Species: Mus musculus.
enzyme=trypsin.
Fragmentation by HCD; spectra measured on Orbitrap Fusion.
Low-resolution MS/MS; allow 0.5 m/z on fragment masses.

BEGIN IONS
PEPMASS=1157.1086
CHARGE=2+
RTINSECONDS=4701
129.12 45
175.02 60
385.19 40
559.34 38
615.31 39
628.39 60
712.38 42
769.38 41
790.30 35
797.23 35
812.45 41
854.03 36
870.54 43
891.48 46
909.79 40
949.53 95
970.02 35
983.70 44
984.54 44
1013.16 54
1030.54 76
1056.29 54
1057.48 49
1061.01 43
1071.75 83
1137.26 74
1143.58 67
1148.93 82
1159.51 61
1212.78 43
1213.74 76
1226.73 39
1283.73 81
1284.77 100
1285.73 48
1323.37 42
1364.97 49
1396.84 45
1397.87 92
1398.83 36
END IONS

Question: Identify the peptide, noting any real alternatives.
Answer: GDSSAEELKLATQLTGPVMPIR
Assignment confidence: high

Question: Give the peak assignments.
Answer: y1 = 175.02; y3 = 385.19; y5 = 615.31; y6 = 712.38; y7 = 769.38; y8 = 870.54; y9 = 983.70; y11 = 1212.78; y12 = 1283.73; y13 = 1396.84; b10 = 1030.54

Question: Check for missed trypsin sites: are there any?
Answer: 1, namely after K9.